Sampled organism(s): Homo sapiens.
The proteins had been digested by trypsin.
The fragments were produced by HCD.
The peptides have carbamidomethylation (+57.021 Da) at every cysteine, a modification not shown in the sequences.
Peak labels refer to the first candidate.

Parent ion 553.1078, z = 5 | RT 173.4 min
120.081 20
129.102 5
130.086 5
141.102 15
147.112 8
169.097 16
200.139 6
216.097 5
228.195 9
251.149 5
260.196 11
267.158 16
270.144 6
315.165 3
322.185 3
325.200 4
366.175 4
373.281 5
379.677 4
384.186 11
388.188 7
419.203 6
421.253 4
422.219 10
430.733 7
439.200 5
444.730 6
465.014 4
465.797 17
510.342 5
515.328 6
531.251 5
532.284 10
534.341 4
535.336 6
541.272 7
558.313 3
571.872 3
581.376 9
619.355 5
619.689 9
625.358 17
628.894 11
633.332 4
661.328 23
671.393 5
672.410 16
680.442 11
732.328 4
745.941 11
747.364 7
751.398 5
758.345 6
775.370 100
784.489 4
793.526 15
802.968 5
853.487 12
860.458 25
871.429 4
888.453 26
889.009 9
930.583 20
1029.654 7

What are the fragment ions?
y1 +K = 147.112, y2 +L = 260.196, y3 +L = 373.281, y4 +H = 510.342, y5 +A = 581.376, y6 +V = 680.442, y7 +L = 793.526, y8 +H = 930.583, y8++ = 465.797, y9 +V = 1029.654, y9++ = 515.328, y10++ +L = 571.872, y11++ +N = 628.894, y12++ +S = 672.410, y13++ +F = 745.941, y14++ +N = 802.968, y15++ +T = 853.487, y16++ +A = 889.009, y17+++ +P = 625.358, b3 +FRD = 419.203, b4 +L = 532.284, b5 +E = 661.328, b6 +N = 775.370, b6++ = 388.188, b7 +L = 888.453, b7++ = 444.730, b20+++ = 751.398, y1-H2O = 129.102, y1-NH3 = 130.086, b6-NH3 = 758.345, b6-NH3++ = 379.677, b7-NH3 = 871.429, a5 = 633.332, a7 = 860.458, PA-CO internal = 141.102, PA internal = 169.097, TN internal = 216.097, HL internal = 251.149, PAT internal = 270.144, SNL internal = 315.165, AHL internal = 322.185, PATN internal = 384.186, HLVA internal = 421.253, PATNF internal = 531.251, imm. F = 120.081

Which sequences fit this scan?
FRDLENLPATNFSNLVHLVAHLLK
Match probability: 99%

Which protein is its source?
Nucleolar MIF4G domain-containing protein 1 (NOM1, Q5C9Z4), residues 733 to 756.